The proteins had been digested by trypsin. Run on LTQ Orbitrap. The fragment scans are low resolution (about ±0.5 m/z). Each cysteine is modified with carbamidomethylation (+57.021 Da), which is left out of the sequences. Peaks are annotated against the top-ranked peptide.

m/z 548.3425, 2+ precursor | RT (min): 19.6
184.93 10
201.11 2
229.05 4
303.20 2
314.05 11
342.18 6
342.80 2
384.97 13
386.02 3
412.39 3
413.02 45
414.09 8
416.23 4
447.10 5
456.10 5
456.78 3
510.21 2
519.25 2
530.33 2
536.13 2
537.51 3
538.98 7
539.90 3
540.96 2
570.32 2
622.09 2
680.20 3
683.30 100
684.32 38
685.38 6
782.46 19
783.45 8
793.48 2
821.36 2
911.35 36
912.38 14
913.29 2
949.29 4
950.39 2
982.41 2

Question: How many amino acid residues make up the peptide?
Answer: Peptide length = 11 residues.

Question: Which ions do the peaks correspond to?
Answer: 416.23 is y4, 683.30 is y7 +PGI, 342.18 is y7^2, 782.46 is y8 +V, 911.35 is y9 +E, 456.10 is y9^2, 982.41 is y10 +A, 184.93 is b2 +LA, 314.05 is b3 +E, 413.02 is b4 +V, 510.21 is b5 +P, 680.20 is b7 +GI, 949.29 is b10 +IGV, 229.05 is y2-NH3, 447.10 is y9-H2O^2, 384.97 is a4, 414.09 is b4 13C, 684.32 is y7 13C, 783.45 is y8 13C, 912.38 is y9 13C, 950.39 is b10 13C

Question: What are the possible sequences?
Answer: LAEVPGIIGVK
Conf.: confident
Competing matches: none

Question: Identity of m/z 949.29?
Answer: For m/z 949.29, the assignment is b10: the first 10 residues (LAEVPGIIGV), charge 1+.